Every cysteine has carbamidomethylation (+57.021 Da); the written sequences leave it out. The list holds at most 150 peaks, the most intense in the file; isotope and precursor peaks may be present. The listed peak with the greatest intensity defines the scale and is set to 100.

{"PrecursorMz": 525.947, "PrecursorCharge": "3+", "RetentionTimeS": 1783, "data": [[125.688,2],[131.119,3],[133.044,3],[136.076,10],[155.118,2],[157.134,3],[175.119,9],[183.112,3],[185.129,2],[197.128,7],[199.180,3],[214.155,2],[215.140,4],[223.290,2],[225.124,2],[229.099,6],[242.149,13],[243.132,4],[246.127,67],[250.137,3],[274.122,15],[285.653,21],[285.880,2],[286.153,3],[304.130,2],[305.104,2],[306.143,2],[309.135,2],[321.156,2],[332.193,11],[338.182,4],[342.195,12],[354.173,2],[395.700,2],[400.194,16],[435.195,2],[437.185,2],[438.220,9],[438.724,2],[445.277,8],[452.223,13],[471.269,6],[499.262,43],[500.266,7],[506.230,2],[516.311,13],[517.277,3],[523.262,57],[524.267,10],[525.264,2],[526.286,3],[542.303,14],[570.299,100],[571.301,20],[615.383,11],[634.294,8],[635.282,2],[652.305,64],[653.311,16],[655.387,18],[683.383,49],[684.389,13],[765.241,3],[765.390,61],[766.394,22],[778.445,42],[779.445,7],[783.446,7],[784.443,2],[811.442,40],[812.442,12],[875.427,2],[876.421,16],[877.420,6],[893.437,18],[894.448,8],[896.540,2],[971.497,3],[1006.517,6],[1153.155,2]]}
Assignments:
- y1 +R, 175.119
- y2 +Y, 338.182
- y3 +N, 452.223
- y4 +A, 523.262
- y5 +E, 652.305
- y6 +L, 765.390
- b3 +REN, 400.194
- b4 +V, 499.262
- b4 2+, 250.137
- b5 +A, 570.299
- b5 2+, 285.653
- b6 +L, 683.383
- b6 2+, 342.195
- b7 +Q, 811.442
- y2-NH3, 321.156
- y3-NH3, 435.195
- y4-NH3, 506.230
- y5-H2O, 634.294
- y5-NH3, 635.282
- y7-NH3, 876.421
- y7-H2O 2+, 438.220
- a4, 471.269
- a5, 542.303
- a6, 655.387
- a7, 783.446
- internal AL-CO, 157.134
- internal AL, 185.129
- internal LQ-CO, 214.155
- internal LE-CO, 215.140
- internal LE-H2O, 225.124
- internal LQ, 242.149
- internal LE, 243.132
- Y immonium, 136.076
- b5 2+ iso1, 286.153
- y7-H2O 2+ iso1, 438.724
- b4 iso1, 500.266
- y4 iso1, 524.267
- b5 iso1, 571.301
- y5 iso1, 653.311
- b6 iso1, 684.389
- y6 iso1, 766.394
- a7 iso1, 784.443
- b7 iso1, 812.442
- y7-NH3 iso1, 877.420
Plausible peptides:
#1 RENVALQLEANYR (99%)
Modified residues: none
Monoisotopic mass: 1574.8165 Da
Explained intensity: 73%
Bonds covered: 10 of 12
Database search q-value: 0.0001
Source protein: ATP synthase subunit b (PSYICH_LOCUS5346, A0A9P0CQM4)
Protein's organism: Psylliodes chrysocephalus
Precursor neutral mass: 1574.819 Da
Residues whose order the peaks leave open: R1-N3

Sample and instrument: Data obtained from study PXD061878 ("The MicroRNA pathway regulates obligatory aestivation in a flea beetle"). The sample comes from Psylliodes chrysocephalus. Conditions of this sample: material: whole body, adult females (pool of 4). The protein sample was treated with trypsin for digestion. Acquisition: HCD on Q Exactive.